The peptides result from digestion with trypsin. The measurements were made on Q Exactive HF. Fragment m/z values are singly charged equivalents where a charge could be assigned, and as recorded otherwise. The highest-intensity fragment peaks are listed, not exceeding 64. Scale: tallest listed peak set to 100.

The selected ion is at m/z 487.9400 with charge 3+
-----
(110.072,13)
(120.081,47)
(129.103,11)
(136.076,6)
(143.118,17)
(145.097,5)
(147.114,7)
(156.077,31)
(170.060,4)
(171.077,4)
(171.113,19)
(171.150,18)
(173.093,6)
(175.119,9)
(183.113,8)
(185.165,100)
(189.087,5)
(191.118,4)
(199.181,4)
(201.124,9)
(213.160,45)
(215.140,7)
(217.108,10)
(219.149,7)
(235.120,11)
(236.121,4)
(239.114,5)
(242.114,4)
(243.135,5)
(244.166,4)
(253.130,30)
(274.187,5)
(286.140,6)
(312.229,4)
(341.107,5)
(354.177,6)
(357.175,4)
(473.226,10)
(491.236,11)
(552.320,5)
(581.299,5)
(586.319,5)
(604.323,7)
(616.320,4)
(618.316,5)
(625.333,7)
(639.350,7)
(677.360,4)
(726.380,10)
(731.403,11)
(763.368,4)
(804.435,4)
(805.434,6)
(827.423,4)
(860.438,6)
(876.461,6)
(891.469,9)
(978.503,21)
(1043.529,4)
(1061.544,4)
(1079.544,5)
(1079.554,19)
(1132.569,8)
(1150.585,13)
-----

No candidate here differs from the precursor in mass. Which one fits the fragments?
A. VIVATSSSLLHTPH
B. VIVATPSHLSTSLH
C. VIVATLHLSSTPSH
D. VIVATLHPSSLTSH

Answer: A

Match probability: 0.99
Fragment assignments:
185.165,a(2)
213.160,b(2)
156.077,y(1)
253.130,y(2)
978.503,y(9)
171.113,VA internal
143.118,VA-28 internal
110.072,H immonium
1150.585,y(11)
491.236,y(4)
235.120,y(2)-18
731.403,prec^2
473.226,y(4)-18
201.124,SL internal
891.469,y(8)
183.113,SL-18 internal
1132.569,y(11)-18
604.323,y(5)
625.333,y(12)^2
173.093,AT internal
354.177,y(3)
145.097,AT-28 internal
586.319,y(5)-18
239.114,HT internal
189.087,TS internal
1079.544,y(10)
1061.544,y(10)-18
312.229,b(3)
616.320,y(12)-18^2
804.435,y(7)
171.077,TS-18 internal